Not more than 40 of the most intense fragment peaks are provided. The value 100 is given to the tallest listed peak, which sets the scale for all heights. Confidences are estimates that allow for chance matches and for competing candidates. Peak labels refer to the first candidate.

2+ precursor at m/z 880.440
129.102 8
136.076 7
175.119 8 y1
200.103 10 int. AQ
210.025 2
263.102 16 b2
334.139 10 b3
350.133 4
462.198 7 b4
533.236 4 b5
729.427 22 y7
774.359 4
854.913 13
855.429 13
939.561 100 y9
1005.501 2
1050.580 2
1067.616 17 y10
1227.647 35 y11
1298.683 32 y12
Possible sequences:
  FDAQAC[Carbamidomethyl]QPIGAEALLR - 0.99
Monoisotopic mass: 1758.8723 Da; Cleavages seen: 8 of 15; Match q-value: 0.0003; Species: Pseudomonas putida; Measured neutral mass: 1758.865 Da; Residues the ladder does not order: F1-D2, P8-I9, G10-L15

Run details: The sample is from Pseudomonas putida KT2440. Experimental condition: strain: PaW85 (KT2440 isogenic); material: whole cells; genotype: wild type; medium: M9 glucose + casamino acids; time: mid-log phase. Proteins were digested with trypsin. What were the spectra measured on? LTQ Orbitrap XL.